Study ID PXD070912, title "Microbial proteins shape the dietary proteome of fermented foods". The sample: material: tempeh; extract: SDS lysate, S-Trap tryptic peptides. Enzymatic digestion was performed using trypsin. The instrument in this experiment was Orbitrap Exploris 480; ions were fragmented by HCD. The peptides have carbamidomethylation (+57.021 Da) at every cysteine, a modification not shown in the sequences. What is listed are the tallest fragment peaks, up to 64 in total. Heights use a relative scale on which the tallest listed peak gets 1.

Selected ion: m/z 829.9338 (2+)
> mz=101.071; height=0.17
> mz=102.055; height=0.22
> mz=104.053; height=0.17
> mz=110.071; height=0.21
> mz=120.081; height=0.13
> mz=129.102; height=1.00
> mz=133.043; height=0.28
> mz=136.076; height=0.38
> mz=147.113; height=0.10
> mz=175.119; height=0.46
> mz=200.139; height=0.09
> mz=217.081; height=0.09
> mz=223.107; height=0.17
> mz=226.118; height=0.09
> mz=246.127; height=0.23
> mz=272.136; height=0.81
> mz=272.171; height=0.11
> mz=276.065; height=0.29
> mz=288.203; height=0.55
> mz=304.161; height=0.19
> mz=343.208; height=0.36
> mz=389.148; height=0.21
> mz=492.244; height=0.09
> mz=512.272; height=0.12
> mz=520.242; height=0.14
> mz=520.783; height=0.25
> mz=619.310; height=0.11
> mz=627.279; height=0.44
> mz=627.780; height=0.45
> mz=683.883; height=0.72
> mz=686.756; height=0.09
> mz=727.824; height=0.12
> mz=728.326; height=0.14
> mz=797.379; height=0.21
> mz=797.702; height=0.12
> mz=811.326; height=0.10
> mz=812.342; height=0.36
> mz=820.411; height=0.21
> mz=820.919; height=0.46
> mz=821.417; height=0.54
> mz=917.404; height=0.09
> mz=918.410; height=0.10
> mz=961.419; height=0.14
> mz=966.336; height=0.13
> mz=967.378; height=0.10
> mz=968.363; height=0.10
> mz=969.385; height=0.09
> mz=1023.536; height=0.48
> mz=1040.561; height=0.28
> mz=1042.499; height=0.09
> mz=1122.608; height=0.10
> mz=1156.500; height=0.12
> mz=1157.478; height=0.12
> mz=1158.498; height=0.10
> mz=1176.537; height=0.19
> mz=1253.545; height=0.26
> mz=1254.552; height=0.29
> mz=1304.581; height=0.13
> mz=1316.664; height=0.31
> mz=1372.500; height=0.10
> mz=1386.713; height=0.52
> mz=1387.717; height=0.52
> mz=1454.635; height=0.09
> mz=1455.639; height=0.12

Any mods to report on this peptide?
No modification to report.

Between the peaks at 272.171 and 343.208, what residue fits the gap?
The gap equals 71.037 and corresponds to alanine (A), which has a residue mass of 71.037.

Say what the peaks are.
175.119 -> y1 +R, 272.171 -> y2 +P, 343.208 -> y3 +A, 683.883 -> y13++, 520.242 -> b5, 619.310 -> b6 +V, 1040.561 -> b10, 520.783 -> b10++, 1316.664 -> b12 +FE, 1387.717 -> b13 +A, 1122.608 -> y10-NH3, 1023.536 -> b10-NH3, 512.272 -> b10-NH3++, 492.244 -> a5, 820.919 -> precursor-H2O++, 821.417 -> precursor-NH3++, 102.055 -> imm E, 120.081 -> imm F, 136.076 -> imm Y

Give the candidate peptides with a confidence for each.
YEAGVVPPARFEAPR
Confidence: almost certain, 99%

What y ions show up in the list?
y1, y2, y3 and y13.

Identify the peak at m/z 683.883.
The identity of the m/z 683.883 peak is y13++: the last 13 residues (AGVVPPARFEAPR), charge 2+.